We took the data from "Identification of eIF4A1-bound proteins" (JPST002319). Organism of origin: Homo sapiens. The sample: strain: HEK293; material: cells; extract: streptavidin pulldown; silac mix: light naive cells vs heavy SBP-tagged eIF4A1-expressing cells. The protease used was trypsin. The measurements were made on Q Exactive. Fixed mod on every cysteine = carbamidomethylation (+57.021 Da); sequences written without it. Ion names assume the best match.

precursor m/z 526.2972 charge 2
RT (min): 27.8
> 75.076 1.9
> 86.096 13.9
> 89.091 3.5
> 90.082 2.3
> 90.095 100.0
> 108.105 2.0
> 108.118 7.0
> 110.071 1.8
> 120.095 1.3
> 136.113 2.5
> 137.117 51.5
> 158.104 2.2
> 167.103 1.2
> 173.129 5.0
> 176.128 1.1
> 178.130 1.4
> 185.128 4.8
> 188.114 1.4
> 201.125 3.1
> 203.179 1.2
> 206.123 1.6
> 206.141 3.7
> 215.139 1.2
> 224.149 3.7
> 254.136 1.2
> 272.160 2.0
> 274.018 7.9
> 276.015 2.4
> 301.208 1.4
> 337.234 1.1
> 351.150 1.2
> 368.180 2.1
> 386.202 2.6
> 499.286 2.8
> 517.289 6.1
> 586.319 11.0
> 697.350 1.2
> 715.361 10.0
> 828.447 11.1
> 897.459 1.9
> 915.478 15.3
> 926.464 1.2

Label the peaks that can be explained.
| m/z | ion |
|---|---|
| 185.128 | y1 |
| 272.160 | y2 |
| 386.202 | y3 |
| 499.286 | y4 |
| 586.319 | y5 |
| 715.361 | y6 |
| 828.447 | y7 |
| 915.478 | y8 |
| 224.149 | b2 |
| 337.234 | b3 |
| 697.350 | y6-H2O |
| 897.459 | y8-H2O |
| 206.141 | b2-H2O |
| 517.289 | parent-H2O++ |
| 86.096 | imm L/I |

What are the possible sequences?
K[Label:13C(6)15N(2)]SLESINSR[Label:13C(6)15N(4)], probability 0.99

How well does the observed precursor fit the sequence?
That is an error of +1.0 ppm, since the calculated m/z is 526.2967.

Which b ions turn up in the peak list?
b2 and b3.